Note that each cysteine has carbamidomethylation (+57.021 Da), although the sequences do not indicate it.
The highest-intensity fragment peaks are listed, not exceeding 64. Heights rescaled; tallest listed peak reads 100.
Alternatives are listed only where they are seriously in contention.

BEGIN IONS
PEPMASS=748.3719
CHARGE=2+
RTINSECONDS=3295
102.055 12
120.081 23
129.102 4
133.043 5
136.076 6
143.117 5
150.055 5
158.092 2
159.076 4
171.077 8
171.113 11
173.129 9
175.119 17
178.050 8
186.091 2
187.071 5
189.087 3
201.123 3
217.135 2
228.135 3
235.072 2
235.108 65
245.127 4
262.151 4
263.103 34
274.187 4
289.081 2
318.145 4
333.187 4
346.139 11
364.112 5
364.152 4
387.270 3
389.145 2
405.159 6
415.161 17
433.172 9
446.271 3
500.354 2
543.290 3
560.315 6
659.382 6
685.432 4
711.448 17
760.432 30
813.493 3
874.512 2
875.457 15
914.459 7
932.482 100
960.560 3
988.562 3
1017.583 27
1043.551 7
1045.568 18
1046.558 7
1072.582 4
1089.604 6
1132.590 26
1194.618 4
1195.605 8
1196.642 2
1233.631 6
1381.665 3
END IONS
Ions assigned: immonium F = 120.08, int IG-CO = 143.12, y1-NH3+ = 158.09, int AS = 159.08, int TS-H2O = 171.08, int IG = 171.11, int SI-CO = 173.13, y1+ = 175.12, int TS = 189.09, int SI = 201.12, int NL = 228.14, a2+ = 235.11, y2-NH3+ = 245.13, y2+ = 262.15, b2+ = 263.10, y3+ = 333.19, b3-H2O+ = 346.14, b3+ = 364.15, b4-H2O+ = 433.17, y4+ = 446.27, y5-NH3+ = 543.29, y5+ = 560.32, y6+ = 659.38, y7+ = 760.43, y8+ = 875.46, y9-H2O+ = 914.46, y9+ = 932.48, y10+ = 1045.57, y11+ = 1132.59, y12+ = 1233.63
Rank 1: DFTSIGDTVNLASR (confident, 99%)
Elemental formula: C63H102N18O24
Calculated mass: 1494.7314 Da
Explained intensity: 69%
From protein: Adenylate/guanylate cyclase catalytic (TPE_0561, S5ZKH3)
Location: 658-671
Order not shown by the fragments: D1-F2
Another precursor seems to contribute: CPFTNYPVILGGR, 2+, precursor 747.38. Ions: b3+ = 405.16, y7+ = 711.45, y8+ = 874.51, y9+ = 988.56, y10+ = 1089.60

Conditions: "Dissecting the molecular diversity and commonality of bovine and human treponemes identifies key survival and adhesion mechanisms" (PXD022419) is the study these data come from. Sample details: organism: Treponema pedis; material: cell pellet. The proteins underwent trypsin digestion. The measurements were made on Q Exactive.